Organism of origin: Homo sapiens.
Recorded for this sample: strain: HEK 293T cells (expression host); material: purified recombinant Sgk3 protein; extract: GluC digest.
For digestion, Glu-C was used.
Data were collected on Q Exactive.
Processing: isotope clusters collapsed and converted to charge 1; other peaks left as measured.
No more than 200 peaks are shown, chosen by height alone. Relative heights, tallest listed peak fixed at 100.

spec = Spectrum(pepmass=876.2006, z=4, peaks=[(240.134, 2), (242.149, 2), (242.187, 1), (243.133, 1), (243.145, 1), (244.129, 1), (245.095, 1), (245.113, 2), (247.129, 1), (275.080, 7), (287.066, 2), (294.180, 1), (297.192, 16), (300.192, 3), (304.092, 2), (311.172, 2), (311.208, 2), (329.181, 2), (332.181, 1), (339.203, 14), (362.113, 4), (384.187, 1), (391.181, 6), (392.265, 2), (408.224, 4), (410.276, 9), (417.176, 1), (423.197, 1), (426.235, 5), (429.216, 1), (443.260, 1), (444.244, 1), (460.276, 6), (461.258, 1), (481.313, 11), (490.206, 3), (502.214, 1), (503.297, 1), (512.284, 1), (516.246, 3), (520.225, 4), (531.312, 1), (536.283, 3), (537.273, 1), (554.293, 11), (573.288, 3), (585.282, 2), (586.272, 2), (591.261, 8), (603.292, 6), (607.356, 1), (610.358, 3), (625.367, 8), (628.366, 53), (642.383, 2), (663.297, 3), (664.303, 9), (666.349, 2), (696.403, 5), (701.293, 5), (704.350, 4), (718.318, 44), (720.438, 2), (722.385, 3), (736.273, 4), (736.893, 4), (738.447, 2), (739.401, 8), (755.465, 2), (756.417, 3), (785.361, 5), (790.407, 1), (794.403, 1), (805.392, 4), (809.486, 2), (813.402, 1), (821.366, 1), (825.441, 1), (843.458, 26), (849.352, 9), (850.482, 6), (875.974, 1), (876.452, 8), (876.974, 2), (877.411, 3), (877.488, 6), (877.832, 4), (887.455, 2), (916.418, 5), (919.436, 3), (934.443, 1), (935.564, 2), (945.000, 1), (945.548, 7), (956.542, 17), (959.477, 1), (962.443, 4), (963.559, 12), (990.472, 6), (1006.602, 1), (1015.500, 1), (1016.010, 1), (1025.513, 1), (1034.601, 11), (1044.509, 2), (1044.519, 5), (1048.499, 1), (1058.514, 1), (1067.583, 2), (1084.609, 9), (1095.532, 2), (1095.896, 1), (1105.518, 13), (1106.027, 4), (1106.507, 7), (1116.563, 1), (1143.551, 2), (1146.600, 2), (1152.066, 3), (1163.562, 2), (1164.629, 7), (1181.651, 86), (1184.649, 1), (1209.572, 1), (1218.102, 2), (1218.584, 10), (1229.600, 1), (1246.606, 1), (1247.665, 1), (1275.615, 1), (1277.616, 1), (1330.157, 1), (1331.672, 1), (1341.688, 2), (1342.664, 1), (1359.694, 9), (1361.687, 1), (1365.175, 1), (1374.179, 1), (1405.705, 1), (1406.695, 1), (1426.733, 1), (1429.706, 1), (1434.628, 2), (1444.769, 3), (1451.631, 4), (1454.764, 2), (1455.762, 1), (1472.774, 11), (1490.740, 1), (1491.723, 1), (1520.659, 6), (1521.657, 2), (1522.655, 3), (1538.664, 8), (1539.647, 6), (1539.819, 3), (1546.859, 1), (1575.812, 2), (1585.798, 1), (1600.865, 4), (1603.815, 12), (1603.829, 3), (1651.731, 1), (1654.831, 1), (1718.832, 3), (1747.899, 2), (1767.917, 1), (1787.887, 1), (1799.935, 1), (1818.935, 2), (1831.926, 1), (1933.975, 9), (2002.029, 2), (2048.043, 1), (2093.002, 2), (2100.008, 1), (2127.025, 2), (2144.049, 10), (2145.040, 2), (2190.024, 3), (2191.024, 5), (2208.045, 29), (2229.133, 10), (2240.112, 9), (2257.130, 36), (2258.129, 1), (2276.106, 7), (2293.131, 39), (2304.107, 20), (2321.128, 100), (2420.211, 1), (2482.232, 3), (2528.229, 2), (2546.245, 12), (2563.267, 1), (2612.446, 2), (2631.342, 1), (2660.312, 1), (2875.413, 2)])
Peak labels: y3 at 332.181; y4 at 460.276; y5 at 531.312; y6 at 628.366; y7 at 756.417; y8 at 843.458; y9 at 956.542; y10 at 1084.609; y11 at 1181.651; y19++ at 1015.500; b2 at 275.080; b3 at 362.113; b4 at 490.206; b5 at 603.292; b6 at 718.318; b8 at 916.418; b9 at 1044.519; b10++ at 573.288; b11 at 1246.606; b12 at 1359.694; b13 at 1472.774; b13++ at 736.893; b14 at 1600.865; b15 at 1747.899; b16 at 1818.935; b17 at 1933.975; b20 at 2208.045; b21 at 2321.128; b23 at 2546.245; b24++ at 1330.157; b29++ at 1585.798; y6-H2O at 610.358; y7-NH3 at 739.401; y8-H2O at 825.441; y10-NH3 at 1067.583; y11-NH3 at 1164.629; b5-H2O at 585.282; b6-NH3 at 701.293; b12-H2O at 1341.688; b12-NH3 at 1342.664; b13-H2O at 1454.764; b20-CH4SO at 2144.049; b20-H2O at 2190.024; b20-NH3 at 2191.024; b20-H2O++ at 1095.532; b21-CH4SO at 2257.130; b21-NH3 at 2304.107; b21-H2O++ at 1152.066; b23-CH4SO at 2482.232; b23-H2O at 2528.229; b25-NH3++ at 1365.175; a21 at 2293.131; int QI at 242.149; int KL at 242.187; int PAK at 297.192; int QIS-H2O at 311.172; int QIS at 329.181; int LPQ at 339.203; int SQPA at 384.187; int PAKL at 410.276; int PQIS at 426.235; int NSKL at 443.260; int SKLD at 444.244; int PAKLA at 481.313; int PQISQ at 554.293; int PTKTTL at 642.383; y19++ iso1 at 1016.010; b13-H2O iso1 at 1455.762; b20-CH4SO iso1 at 2145.040; b21-CH4SO iso1 at 2258.129
Peptide matches:
  C(cam)NSKLDPTKTTLLKM(ox)ADC(cam)GGLPQISQPAKLAE	0.99
Calculated mass: 3500.7677 Da
Precursor mass error: +1.6 ppm
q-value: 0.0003
Protein match: Protein NDRG1 (NDRG1, Q92597)
Position in protein: 272-303
Species: Homo sapiens
Precursor neutral mass: 3500.773 Da
Order taken from the database: C1-N2, P7-T8, C18-G20, L30-E32